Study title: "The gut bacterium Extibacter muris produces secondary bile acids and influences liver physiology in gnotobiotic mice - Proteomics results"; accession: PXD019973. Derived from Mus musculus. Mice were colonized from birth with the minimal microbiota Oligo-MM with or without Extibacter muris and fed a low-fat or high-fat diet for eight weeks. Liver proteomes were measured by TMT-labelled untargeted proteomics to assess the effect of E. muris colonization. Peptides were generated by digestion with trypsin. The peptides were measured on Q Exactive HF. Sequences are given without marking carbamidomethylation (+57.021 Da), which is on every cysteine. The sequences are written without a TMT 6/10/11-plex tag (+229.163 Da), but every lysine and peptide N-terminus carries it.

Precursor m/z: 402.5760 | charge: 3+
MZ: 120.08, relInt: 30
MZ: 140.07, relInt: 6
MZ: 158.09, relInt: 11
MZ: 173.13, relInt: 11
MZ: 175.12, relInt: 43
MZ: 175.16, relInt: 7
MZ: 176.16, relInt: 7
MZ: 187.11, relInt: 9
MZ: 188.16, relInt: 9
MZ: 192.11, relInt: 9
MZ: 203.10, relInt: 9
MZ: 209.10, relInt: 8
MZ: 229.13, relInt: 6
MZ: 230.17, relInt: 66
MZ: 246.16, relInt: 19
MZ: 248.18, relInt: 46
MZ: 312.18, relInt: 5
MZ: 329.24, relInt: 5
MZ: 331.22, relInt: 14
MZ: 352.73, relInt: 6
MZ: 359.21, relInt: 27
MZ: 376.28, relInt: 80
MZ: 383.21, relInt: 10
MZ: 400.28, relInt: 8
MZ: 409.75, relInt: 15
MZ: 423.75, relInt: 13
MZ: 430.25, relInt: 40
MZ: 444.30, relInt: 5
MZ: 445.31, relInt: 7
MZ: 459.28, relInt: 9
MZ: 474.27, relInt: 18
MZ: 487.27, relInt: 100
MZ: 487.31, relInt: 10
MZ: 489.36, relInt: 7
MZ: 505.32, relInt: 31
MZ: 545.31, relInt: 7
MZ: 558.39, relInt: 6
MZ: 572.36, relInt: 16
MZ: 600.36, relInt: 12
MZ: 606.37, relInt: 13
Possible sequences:
#1 EAGITEK [99%]
Molecular formula: C47[13C]8H94N10[15N]2O17 | Monoisotopic mass: 1204.7069 Da | Error: -0.6 ppm | Share of listed intensity explained: 55% | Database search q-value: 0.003 | Observed mass: 1204.706 Da
What each peak is:
MZ: 120.08, relInt: 30, assignment: unassigned
MZ: 140.07, relInt: 6, assignment: unassigned
MZ: 158.09, relInt: 11, assignment: unassigned
MZ: 173.13, relInt: 11, assignment: unassigned
MZ: 175.12, relInt: 43, assignment: unassigned
MZ: 175.16, relInt: 7, assignment: unassigned
MZ: 176.16, relInt: 7, assignment: unassigned
MZ: 187.11, relInt: 9, assignment: unassigned
MZ: 188.16, relInt: 9, assignment: unassigned
MZ: 192.11, relInt: 9, assignment: unassigned
MZ: 203.10, relInt: 9, assignment: unassigned
MZ: 209.10, relInt: 8, assignment: unassigned
MZ: 229.13, relInt: 6, assignment: unassigned
MZ: 230.17, relInt: 66, assignment: whole tag
MZ: 246.16, relInt: 19, assignment: unassigned
MZ: 248.18, relInt: 46, assignment: unassigned
MZ: 312.18, relInt: 5, assignment: unassigned
MZ: 329.24, relInt: 5, assignment: unassigned
MZ: 331.22, relInt: 14, assignment: a1
MZ: 352.73, relInt: 6, assignment: unassigned
MZ: 359.21, relInt: 27, assignment: b1
MZ: 376.28, relInt: 80, assignment: y1
MZ: 383.21, relInt: 10, assignment: unassigned
MZ: 400.28, relInt: 8, assignment: unassigned
MZ: 409.75, relInt: 15, assignment: unassigned
MZ: 423.75, relInt: 13, assignment: unassigned
MZ: 430.25, relInt: 40, assignment: b2
MZ: 444.30, relInt: 5, assignment: unassigned
MZ: 445.31, relInt: 7, assignment: unassigned
MZ: 459.28, relInt: 9, assignment: a3
MZ: 474.27, relInt: 18, assignment: unassigned
MZ: 487.27, relInt: 100, assignment: b3
MZ: 487.31, relInt: 10, assignment: y2-H2O
MZ: 489.36, relInt: 7, assignment: unassigned
MZ: 505.32, relInt: 31, assignment: y2
MZ: 545.31, relInt: 7, assignment: unassigned
MZ: 558.39, relInt: 6, assignment: unassigned
MZ: 572.36, relInt: 16, assignment: a4
MZ: 600.36, relInt: 12, assignment: b4
MZ: 606.37, relInt: 13, assignment: y3